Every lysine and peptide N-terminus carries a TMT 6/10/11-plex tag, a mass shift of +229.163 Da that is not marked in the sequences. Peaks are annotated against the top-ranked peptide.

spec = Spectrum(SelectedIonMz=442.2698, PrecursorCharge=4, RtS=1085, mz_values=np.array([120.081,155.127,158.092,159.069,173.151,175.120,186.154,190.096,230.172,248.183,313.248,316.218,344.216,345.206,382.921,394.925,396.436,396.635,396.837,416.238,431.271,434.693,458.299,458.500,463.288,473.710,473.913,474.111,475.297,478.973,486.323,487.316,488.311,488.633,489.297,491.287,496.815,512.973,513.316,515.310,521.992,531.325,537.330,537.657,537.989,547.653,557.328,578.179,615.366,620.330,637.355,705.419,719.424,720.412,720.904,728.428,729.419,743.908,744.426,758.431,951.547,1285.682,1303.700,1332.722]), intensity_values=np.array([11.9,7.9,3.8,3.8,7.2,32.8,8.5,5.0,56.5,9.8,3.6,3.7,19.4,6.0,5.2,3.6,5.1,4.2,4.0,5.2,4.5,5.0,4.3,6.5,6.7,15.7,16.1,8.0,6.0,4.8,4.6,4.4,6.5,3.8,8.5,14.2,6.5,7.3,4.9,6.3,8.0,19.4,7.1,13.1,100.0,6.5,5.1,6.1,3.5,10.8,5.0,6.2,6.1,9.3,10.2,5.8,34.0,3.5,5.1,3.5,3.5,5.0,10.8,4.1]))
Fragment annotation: 120.081 imm. F, 158.092 y(1)-NH3, 175.120 y(1), 230.172 cleaved tag, 316.218 a(1), 344.216 b(1), 382.921 y(5)+++, 463.288 a(2), 488.311 b(6)+++, 489.297 b(4)++, 491.287 b(2), 531.325 b(7)+++, 620.330 b(3)
Best candidate: NFEKQKER, 99%
PTMs: only the fixed ones | Elemental formula: C70[13C]12H135N18[15N]3O21 | Precursor error: +2.6 ppm | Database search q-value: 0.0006 | Precursor neutral mass: 1765.050 Da | Order taken from the database: Q5-K6

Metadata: The study covers Homo sapiens and Rattus norvegicus. The proteins were cleaved with Arg-C. Spectra from Orbitrap Fusion Lumos, fragmentation method HCD.